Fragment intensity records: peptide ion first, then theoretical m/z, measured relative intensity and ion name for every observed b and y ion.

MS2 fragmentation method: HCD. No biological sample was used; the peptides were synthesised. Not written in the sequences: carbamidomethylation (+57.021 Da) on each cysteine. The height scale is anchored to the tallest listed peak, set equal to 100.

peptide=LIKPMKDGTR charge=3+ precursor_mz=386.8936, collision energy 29
mz 175.1190 intensity 18.01 "y1"
mz 227.1754 intensity 5.00 "b2"
mz 276.1666 intensity 1.00 "y2"
mz 288.6586 intensity 3.00 "y5^2"
mz 333.1881 intensity 50.00 "y3"
mz 354.1789 intensity 5.00 "y6^2"
mz 402.7053 intensity 93.02 "y7^2"
mz 448.2150 intensity 38.99 "y4"
mz 466.7527 intensity 71.00 "y8^2"
mz 523.2948 intensity 10.00 "y9^2"
mz 576.3100 intensity 33.01 "y5"
mz 707.3505 intensity 26.00 "y6"
mz 804.4033 intensity 100.00 "y7"

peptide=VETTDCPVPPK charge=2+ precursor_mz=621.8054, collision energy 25
mz 147.1128 intensity 2.00 "y1"
mz 229.1183 intensity 52.98 "b2"
mz 244.1656 intensity 8.00 "y2"
mz 330.1660 intensity 8.00 "b3"
mz 341.2183 intensity 98.00 "y3"
mz 507.7499 intensity 10.00 "y9^2"
mz 537.3395 intensity 5.00 "y5"
mz 546.2406 intensity 2.00 "b5"
mz 572.2712 intensity 3.00 "y10^2"
mz 697.3702 intensity 10.00 "y6"
mz 706.2712 intensity 4.00 "b6"
mz 803.3240 intensity 3.00 "b7"
mz 812.3971 intensity 15.00 "y7"
mz 902.3924 intensity 16.00 "b8"
mz 913.4448 intensity 24.00 "y8"
mz 999.4452 intensity 1.00 "b9"
mz 1014.4924 intensity 100.00 "y9"
mz 1143.5350 intensity 9.00 "y10"

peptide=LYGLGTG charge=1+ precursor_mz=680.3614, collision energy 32
mz 177.0870 intensity 8.00 "y2"
mz 234.1084 intensity 12.00 "y3"
mz 277.1547 intensity 30.00 "b2"
mz 334.1761 intensity 100.00 "b3"
mz 347.1925 intensity 3.00 "y4"
mz 404.2140 intensity 6.00 "y5"
mz 447.2602 intensity 2.00 "b4"
mz 504.2816 intensity 2.00 "b5"
mz 567.2773 intensity 3.00 "y6"
mz 605.3293 intensity 1.00 "b6"

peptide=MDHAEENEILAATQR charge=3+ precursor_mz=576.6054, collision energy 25
mz 175.1190 intensity 3.00 "y1"
mz 303.1775 intensity 4.00 "y2"
mz 330.1954 intensity 13.00 "y6^2"
mz 386.7374 intensity 1.00 "y7^2"
mz 404.2252 intensity 17.00 "y3"
mz 414.1530 intensity 3.00 "b7^2"
mz 475.2623 intensity 45.00 "y4"
mz 478.6743 intensity 37.01 "b8^2"
mz 535.2164 intensity 18.99 "b9^2"
mz 546.2994 intensity 89.01 "y5"
mz 584.2133 intensity 3.00 "b5"
mz 591.7584 intensity 8.00 "b10^2"
mz 627.2770 intensity 4.00 "b11^2"
mz 659.3835 intensity 100.00 "y6"
mz 713.2559 intensity 4.00 "b6"
mz 772.4676 intensity 11.00 "y7"
mz 827.2988 intensity 9.00 "b7"
mz 956.3414 intensity 91.02 "b8"
mz 1069.4255 intensity 42.99 "b9"
mz 1182.5095 intensity 3.00 "b10"

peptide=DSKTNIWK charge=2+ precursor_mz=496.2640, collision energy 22
mz 147.1128 intensity 16.00 "y1"
mz 203.0663 intensity 3.00 "b2"
mz 331.1612 intensity 3.00 "b3"
mz 333.1921 intensity 15.00 "y2"
mz 395.2345 intensity 21.00 "y6^2"
mz 423.2112 intensity 1.00 "b7^2"
mz 432.2089 intensity 2.00 "b4"
mz 438.7505 intensity 100.00 "y7^2"
mz 446.2762 intensity 1.00 "y3"
mz 546.2518 intensity 2.00 "b5"
mz 560.3191 intensity 6.00 "y4"
mz 659.3359 intensity 14.00 "b6"
mz 661.3668 intensity 27.00 "y5"
mz 789.4617 intensity 8.00 "y6"
mz 845.4152 intensity 11.00 "b7"

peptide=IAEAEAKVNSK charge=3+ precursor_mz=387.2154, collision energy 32
mz 147.1128 intensity 43.48 "y1"
mz 185.1284 intensity 28.27 "b2"
mz 234.1448 intensity 47.83 "y2"
mz 288.1792 intensity 4.35 "y5^2"
mz 314.1711 intensity 2.17 "b3"
mz 323.6978 intensity 28.27 "y6^2"
mz 348.1878 intensity 76.07 "y3"
mz 388.2191 intensity 15.22 "y7^2"
mz 423.7376 intensity 78.27 "y8^2"
mz 447.2562 intensity 95.65 "y4"
mz 488.2589 intensity 30.44 "y9^2"
mz 523.7775 intensity 36.96 "y10^2"
mz 575.3511 intensity 60.89 "y5"
mz 646.3882 intensity 100.00 "y6"
mz 775.4308 intensity 52.20 "y7"
mz 846.4680 intensity 82.62 "y8"
mz 975.5106 intensity 4.35 "y9"

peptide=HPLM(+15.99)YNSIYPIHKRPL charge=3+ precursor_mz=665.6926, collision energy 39
mz 132.1019 intensity 5.00 "y1"
mz 229.1547 intensity 9.00 "y2"
mz 235.1190 intensity 38.99 "b2"
mz 325.7085 intensity 37.01 "y5^2"
mz 348.2030 intensity 14.00 "b3"
mz 382.2505 intensity 4.00 "y6^2"
mz 385.2558 intensity 17.00 "y3"
mz 386.6760 intensity 3.00 "b6^2"
mz 430.1920 intensity 12.00 "b7^2"
mz 430.7769 intensity 16.00 "y7^2"
mz 495.2384 intensity 12.00 "b4"
mz 512.3085 intensity 5.00 "y8^2"
mz 513.3508 intensity 26.00 "y4"
mz 650.4097 intensity 52.00 "y5"
mz 658.3018 intensity 8.00 "b5"
mz 763.4937 intensity 18.01 "y6"
mz 772.3447 intensity 7.00 "b6"
mz 859.3767 intensity 17.00 "b7"
mz 860.5465 intensity 100.00 "y7"
mz 972.4608 intensity 7.00 "b8"
mz 1023.6098 intensity 32.01 "y8"
mz 1135.5240 intensity 3.00 "b9"
mz 1136.6938 intensity 3.00 "y9"
mz 1223.7260 intensity 6.00 "y10"
mz 1337.7688 intensity 3.00 "y11"
mz 1500.8322 intensity 4.00 "y12"